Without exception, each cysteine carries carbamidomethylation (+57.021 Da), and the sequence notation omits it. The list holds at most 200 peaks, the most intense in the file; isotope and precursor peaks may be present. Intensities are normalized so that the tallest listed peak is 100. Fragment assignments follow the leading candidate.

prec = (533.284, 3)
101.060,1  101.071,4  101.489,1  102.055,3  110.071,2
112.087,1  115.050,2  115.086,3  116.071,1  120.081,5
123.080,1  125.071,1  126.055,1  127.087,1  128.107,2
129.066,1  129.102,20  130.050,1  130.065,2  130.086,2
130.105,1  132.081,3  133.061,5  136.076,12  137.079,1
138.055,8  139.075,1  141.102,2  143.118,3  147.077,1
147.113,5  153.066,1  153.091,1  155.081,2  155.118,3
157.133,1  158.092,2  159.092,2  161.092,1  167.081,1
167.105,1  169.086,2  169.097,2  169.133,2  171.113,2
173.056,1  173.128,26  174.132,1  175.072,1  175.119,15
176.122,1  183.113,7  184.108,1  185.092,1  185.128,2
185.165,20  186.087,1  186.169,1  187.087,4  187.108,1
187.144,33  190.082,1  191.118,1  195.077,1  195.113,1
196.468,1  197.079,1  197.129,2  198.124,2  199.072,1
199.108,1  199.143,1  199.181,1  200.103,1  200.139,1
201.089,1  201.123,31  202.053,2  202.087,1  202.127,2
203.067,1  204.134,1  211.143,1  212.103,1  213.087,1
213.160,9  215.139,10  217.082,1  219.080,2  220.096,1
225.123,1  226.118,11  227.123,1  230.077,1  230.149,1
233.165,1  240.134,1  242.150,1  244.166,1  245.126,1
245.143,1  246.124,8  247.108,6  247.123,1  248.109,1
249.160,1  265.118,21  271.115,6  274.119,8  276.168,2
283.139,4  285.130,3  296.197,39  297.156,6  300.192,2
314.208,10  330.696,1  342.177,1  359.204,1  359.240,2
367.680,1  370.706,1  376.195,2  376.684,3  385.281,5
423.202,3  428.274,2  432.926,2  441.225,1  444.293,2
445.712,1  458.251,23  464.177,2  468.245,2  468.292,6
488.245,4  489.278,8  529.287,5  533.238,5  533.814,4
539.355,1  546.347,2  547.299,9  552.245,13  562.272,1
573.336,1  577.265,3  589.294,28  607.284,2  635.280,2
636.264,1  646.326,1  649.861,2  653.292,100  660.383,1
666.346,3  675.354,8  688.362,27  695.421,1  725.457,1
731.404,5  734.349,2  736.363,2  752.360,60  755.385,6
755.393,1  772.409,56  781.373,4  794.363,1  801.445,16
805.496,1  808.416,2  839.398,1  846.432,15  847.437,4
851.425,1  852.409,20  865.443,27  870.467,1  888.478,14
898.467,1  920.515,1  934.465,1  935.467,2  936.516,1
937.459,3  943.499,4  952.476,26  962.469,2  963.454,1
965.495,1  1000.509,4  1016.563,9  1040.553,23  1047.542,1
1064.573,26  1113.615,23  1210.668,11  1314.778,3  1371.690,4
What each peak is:
112.087 → imm. R-NH3
120.081 → imm. F
129.102 → y1-H2O
130.086 → y1-NH3
136.076 → imm. Y
137.079 → imm. Y 13C
147.113 → y1
171.113 → y3++
184.108 → a2
195.077 → b2-NH3
212.103 → b2
244.166 → y2
283.139 → b3
330.696 → y5++
660.383 → y5
943.499 → y8
1040.553 → y9
Top candidate: NPAFKPPADYRPPK, speculative, 35%

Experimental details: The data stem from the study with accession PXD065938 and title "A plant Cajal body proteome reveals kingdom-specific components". Sample origin: Nicotiana benthamiana. The sample: material: leaf nuclear fractions and isolated Cajal bodies; extract: fluorescence-activated sorted nuclei and particles, crosslink reversed; method: label-free, Orbitrap Exploris 480, top20 HCD; pooled peak list. The digest was prepared with trypsin. These are deconvoluted peaks, so an ion of higher charge, the precursor included, can appear at its 1+ m/z.